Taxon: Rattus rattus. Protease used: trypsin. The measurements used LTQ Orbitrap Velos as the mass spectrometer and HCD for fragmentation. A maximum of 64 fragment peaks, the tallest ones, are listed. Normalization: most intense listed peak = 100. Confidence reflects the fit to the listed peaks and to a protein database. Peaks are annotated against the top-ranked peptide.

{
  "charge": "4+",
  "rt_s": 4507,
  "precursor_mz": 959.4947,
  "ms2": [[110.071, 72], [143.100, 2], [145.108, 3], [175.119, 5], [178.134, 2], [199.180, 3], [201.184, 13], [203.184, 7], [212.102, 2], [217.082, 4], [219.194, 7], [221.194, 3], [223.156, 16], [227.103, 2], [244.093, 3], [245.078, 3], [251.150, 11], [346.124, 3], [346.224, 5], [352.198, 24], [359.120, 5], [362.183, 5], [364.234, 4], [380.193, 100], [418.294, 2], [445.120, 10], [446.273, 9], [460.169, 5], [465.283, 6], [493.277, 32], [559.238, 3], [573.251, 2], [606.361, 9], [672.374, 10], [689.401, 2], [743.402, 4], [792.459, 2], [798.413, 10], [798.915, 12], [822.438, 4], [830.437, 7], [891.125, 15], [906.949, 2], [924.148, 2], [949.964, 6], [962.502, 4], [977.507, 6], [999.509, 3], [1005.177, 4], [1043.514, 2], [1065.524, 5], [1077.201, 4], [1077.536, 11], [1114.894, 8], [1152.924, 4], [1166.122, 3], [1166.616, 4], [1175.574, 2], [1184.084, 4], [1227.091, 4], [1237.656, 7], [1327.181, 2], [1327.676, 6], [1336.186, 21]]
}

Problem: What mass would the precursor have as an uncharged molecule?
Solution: 3833.950 Da, i.e. (m/z − 1.00728) × 4.

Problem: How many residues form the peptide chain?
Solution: The peptide is 31 residues long.

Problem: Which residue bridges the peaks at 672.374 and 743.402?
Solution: That is a gap of 71.028, so it matches alanine (A) (residue mass 71.037).

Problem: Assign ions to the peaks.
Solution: 110.07 = immonium H, 175.12 = y1, 212.10 = int(PN), 217.08 = int(TD), 223.16 = int(LH-CO), 227.10 = int(PE), 244.09 = int(EN), 245.08 = int(DE), 251.15 = int(LH), 346.12 = int(TDE), 352.20 = a3, 359.12 = int(DEN), 362.18 = b3-H2O, 364.23 = int(LHI), 380.19 = b3, 446.27 = y4, 460.17 = int(TDEN), 465.28 = a4, 493.28 = b4, 606.36 = b5, 672.37 = y6, 689.40 = b6-H2O, 743.40 = y7, 798.41 = y14++, 798.92 = y14++ iso1, 822.44 = b7, 830.44 = y8, 891.13 = y21+++, 924.15 = y22+++, 949.96 = y17++, 977.51 = y9, 1005.18 = y24+++, 1043.51 = y25+++, 1065.52 = b9, 1077.20 = y26+++, 1077.54 = y26+++ iso1, 1114.89 = y27+++, 1166.12 = y18++, 1166.62 = y18++ iso1, 1237.66 = y11, 1327.18 = y21-H2O++, 1327.68 = y21-NH3++, 1336.19 = y21++

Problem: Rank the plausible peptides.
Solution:
1. [+42.0106]-SLHILTDENVPNEK[+304.2054]SSESRDFLFSAPELTGR (confidence 99%)

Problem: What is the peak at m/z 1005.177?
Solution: The peak at m/z 1005.177 comes from y24+++, that is, the last 24 residues (ENVPNEKSSESRDFLFSAPELTGR), charge 3+.

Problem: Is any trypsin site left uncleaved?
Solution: It contains 2, located after K14 and R19.

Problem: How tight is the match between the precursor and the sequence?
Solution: Taking 959.4917 as the calculated m/z, the error equals +3.1 ppm.

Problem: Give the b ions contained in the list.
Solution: b3, b4, b5, b7 and b9.